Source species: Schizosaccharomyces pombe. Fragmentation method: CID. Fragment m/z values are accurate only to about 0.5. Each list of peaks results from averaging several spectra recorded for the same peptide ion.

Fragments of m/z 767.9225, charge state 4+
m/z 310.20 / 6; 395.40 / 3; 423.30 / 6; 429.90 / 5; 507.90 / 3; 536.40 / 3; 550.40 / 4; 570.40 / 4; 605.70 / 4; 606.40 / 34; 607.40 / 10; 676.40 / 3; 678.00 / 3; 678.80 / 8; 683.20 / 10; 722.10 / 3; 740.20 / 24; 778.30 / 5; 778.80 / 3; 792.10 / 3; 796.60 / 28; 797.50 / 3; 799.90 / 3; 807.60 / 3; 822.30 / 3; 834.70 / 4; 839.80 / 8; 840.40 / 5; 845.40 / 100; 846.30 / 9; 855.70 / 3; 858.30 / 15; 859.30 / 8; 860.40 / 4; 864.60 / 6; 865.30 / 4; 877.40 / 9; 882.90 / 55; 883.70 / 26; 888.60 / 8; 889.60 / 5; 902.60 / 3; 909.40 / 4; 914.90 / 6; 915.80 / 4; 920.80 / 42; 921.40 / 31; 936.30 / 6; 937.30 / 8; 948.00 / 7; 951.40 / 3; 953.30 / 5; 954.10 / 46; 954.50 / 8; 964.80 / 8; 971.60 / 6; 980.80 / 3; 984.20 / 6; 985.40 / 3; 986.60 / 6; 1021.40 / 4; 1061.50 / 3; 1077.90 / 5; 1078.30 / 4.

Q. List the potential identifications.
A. LPVLIFLLNNRGYTIEIQIHDGPYNR
Certainty: 99%

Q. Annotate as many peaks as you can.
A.
845.40: y21+++
882.90: y22+++
920.80: y23+++
606.40: y5+
796.60: b7+
858.30: y7+
607.40: y5+ isotope
954.50: y8-NH3+
888.60: y15++
859.30: y7+ isotope
971.60: y8+
864.60: b15++
423.30: b4+
310.20: b3+
840.40: y7-H2O+
536.40: b5+
797.50: b7+ isotope

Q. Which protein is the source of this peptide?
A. Probable pyruvate decarboxylase Pdc101 (pdc101, Q92345), residues 464 to 489.

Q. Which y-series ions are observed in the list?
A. y5, y7, y8, y15, y21, y22 and y23.

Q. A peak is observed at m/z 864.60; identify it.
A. Assignment for m/z 864.60: b15++, i.e. the first 15 residues (LPVLIFLLNNRGYTI), charge 2+.

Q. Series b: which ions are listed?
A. b3, b4, b5, b7 and b15.